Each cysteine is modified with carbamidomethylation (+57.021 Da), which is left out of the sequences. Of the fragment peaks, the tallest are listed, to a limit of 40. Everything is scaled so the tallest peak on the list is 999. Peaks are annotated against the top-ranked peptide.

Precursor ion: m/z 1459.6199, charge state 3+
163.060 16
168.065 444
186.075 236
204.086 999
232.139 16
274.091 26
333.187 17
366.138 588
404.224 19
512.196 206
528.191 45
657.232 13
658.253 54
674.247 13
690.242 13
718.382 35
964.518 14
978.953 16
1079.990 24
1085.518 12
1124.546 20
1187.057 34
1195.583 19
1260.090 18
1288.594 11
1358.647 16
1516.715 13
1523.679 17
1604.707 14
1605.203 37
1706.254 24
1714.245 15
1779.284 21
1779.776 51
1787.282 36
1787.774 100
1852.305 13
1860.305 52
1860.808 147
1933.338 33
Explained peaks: 232.139 -> y2, 333.187 -> y3, 404.224 -> y4, 718.382 -> y7, 964.518 -> y9, 1124.546 -> y10, 1195.583 -> y11, 1358.647 -> y12, 1516.715 -> y14, 168.065 -> oxonium HexNAc-2H2O, 186.075 -> oxonium HexNAc-H2O, 204.086 -> oxonium HexNAc, 274.091 -> oxonium NeuAc-H2O, 366.138 -> oxonium HexHexNAc, 512.196 -> oxonium HexHexNAcFuc, 528.191 -> oxonium Hex2HexNAc, 657.232 -> oxonium HexHexNAcNeuAc, 1085.518 -> Y0++, 1187.057 -> Y1++, 1260.090 -> Y1+Fuc++, 1288.594 -> Y2++
Best candidate: ITPNNNGTYACFVSNLATGR, glycosylated (about 2206 Da of glycan, composition uncertain), taking the precursor as the M+1 isotope peak
Match confidence: 90%

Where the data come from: The protease here was trypsin. Dissociation method: HCD.